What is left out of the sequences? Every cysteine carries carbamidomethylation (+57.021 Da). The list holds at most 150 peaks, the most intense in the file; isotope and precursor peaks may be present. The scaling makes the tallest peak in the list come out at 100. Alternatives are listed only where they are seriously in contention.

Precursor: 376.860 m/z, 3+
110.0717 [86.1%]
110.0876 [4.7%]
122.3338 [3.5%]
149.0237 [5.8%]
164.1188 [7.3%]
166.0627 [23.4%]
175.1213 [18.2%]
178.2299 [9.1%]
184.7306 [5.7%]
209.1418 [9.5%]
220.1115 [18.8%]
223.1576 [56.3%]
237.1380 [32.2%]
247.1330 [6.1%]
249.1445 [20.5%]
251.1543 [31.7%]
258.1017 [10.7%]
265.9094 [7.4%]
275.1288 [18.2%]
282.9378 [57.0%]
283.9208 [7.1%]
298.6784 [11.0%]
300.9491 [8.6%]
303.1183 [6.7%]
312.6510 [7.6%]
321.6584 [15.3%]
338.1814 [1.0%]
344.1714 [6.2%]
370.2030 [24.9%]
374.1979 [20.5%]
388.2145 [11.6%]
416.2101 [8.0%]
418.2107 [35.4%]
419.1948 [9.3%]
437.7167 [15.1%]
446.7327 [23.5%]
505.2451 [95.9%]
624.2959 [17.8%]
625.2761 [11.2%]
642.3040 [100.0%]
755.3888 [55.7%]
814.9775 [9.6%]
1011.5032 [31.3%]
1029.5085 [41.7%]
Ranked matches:
* VHHIHSGGER, 99%
Molecular formula: C47H73N19O14
Monoisotopic mass: 1127.5584 Da
From protein: Zinc finger protein-like 1 homolog (CG5382, Q9VD26)
Position in protein: 164-173
Taxon: Drosophila melanogaster
Neutral mass: 1127.558 Da
Stretches of unproven order: G7-E9
Peaks accounted for: 642.3040 y_6; 505.2451 y_5; 110.0717 immonium H; 223.1576 internal HI-CO; 755.3888 y_7; 1029.5085 y_9; 418.2107 y_4; 237.1380 b_2; 251.1543 internal HI; 1011.5032 y_9-H2O; 446.7327 y_8^2+; 374.1979 b_3; 275.1288 internal HH; 175.1213 y_1; 624.2959 y_6-H2O; 321.6584 y_6^2+; 388.2145 internal HHI; 625.2761 y_6-NH3; 209.1418 a_2; 312.6510 y_6-H2O^2+; 247.1330 internal HH-CO

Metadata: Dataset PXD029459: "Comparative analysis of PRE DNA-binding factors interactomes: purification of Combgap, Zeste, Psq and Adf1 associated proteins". Derived from Drosophila melanogaster. Conditions of this sample: strain: S2 cells; material: nuclear extract; extract: immunoprecipitation eluate. Protein cleavage by trypsin. Instrument: Orbitrap Fusion Lumos.